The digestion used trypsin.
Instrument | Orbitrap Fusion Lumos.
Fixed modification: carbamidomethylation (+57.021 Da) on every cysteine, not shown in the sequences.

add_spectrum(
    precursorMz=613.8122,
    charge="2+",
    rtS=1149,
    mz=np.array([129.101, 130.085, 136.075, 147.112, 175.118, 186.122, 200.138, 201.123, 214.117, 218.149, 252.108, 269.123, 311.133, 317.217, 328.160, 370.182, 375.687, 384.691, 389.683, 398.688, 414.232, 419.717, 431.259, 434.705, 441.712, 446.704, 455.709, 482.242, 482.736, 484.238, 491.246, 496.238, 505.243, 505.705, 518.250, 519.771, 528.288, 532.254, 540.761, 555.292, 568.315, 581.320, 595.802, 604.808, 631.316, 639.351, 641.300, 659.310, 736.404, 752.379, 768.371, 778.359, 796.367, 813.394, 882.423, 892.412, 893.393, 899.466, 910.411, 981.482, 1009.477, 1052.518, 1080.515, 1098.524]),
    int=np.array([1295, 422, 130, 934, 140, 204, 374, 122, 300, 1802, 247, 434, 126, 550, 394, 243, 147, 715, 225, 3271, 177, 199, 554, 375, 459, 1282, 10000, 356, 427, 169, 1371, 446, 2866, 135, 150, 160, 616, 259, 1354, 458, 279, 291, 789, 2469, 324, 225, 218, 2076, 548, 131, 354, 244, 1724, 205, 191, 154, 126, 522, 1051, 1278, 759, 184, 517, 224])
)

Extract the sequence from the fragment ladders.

The 2+ precursor ion, m/z 613.8122, has neutral mass 1225.610 Da.

y fragments, read from the C-terminus, starting with one water and one proton (19.018):
y1 147.112: +128.094 = K
y2 218.149: +71.037 = A
y3 317.217: +99.068 = V
y4 431.259: +114.042 = N
y5 568.315: +137.056 = H
y6 639.351: +71.036 = A
y7 736.404: +97.053 = P
y8 899.466: +163.062 = Y
Between the last y ion and the whole peptide (MH+): 327.15 = a gap of unknown composition

b series | from N-terminus | start H+ (1.007):
b? 328.160: +327.153 = a gap of unknown composition
b? 659.310: +331.150 = a gap of unknown composition
b? 796.367: +137.057 = H
b? 910.411: +114.044 = N
b? 1009.477: +99.066 = V
b? 1080.515: +71.038 = A
MH+ minus water minus the last b ion: 128.09 = K

Combined: {327.153}YPAHNVAK. These steps give only the mass of each gap.

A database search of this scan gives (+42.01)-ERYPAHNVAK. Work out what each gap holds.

Gap 327.153 -> (+42.01)-ER (327.154)
Whole peptide: calculated 1225.620 Da, measured 1225.610.

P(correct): 0.90
Peak identities: 147.112 -> y1; 218.149 -> y2; 317.217 -> y3; 431.259 -> y4; 568.315 -> y5; 639.351 -> y6; 736.404 -> y7; 899.466 -> y8; 528.288 -> y9 2+; 328.160 -> b2; 659.310 -> b5; 796.367 -> b6; 398.688 -> b6 2+; 910.411 -> b7; 455.709 -> b7 2+; 1009.477 -> b8; 505.243 -> b8 2+; 1080.515 -> b9; 540.761 -> b9 2+; 129.101 -> y1-H2O; 130.085 -> y1-NH3; 200.138 -> y2-H2O; 201.123 -> y2-NH3; 414.232 -> y4-NH3; 519.771 -> y9-NH3 2+; 311.133 -> b2-NH3; 641.300 -> b5-H2O; 778.359 -> b6-H2O; 389.683 -> b6-H2O 2+; 446.704 -> b7-H2O 2+; 496.238 -> b8-H2O 2+; 532.254 -> b9-NH3 2+; 631.316 -> a5; 768.371 -> a6; 981.482 -> a8; 1052.518 -> a9; 604.808 -> precursor-H2O 2+; 186.122 -> internal NV-CO; 214.117 -> internal NV; 252.108 -> internal HN; 136.075 -> imm(Y)